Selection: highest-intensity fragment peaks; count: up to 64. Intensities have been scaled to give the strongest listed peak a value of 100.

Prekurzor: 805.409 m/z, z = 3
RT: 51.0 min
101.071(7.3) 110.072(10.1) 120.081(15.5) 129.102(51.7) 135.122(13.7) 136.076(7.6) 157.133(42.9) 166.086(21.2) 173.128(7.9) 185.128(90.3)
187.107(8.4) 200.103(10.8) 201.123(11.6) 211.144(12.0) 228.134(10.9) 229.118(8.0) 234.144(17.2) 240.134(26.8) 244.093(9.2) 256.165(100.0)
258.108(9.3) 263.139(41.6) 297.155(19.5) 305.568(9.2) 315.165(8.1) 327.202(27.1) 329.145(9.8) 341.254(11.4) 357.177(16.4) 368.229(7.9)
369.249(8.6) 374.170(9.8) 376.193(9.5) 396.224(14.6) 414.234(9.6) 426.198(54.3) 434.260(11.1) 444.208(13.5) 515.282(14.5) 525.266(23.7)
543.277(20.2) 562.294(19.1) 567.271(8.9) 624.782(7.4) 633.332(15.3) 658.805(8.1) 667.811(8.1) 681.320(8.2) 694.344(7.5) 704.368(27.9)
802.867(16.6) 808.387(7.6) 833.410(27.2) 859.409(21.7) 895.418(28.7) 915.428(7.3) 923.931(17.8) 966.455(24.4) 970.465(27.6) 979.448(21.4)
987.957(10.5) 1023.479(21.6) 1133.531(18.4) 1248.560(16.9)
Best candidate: IAALAQELNELDYHEAASVNSR (high, 90%)
Monoisotopic mass: 2413.1874 Da | Intensity explained: 57% | Bond coverage: 16 of 21 | Protein match: Alpha-actinin-3 (Actn3, O88990) | Species: Mus musculus | Observed mass: 2413.205 Da | Residues the ladder does not order: I1-A2, N9-E10, S18-V19, N20-R22
Fragment matches:
y(3) +NSR	376.193
y(5) +SV	562.294
y(6) +A	633.332
y(7) +A	704.368
y(8) +E	833.410
y(9) +H	970.465
y(10) +Y	1133.531
y(10)++	567.271
y(11) +D	1248.560
y(11)++	624.782
y(12)++ +L	681.320
y(14)++ +NE	802.867
y(15)++ +L	859.409
y(16)++ +E	923.931
y(17)++ +Q	987.957
y(18)++ +A	1023.479
b(2) +IA	185.128
b(3) +A	256.165
b(4) +L	369.249
y(17)-NH3++	979.448
a(2)	157.133
a(4)	341.254
int. SV	187.107
int. AQ	200.103
int. LD-CO	201.123
int. LN	228.134
int. LD	229.118
int. NE	244.093
int. QE	258.108
int. AALA	327.202
int. AQE	329.145
int. ELN	357.177
Imm-Q	101.071
Imm-H	110.072
Imm-Y	136.076

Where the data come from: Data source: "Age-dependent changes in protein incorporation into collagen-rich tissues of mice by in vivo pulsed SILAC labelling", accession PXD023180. Biological source: Mus musculus. Sample details: treatment: pulsed SILAC heavy lysine diet. Proteins were cut into peptides with trypsin. Frag. method: HCD.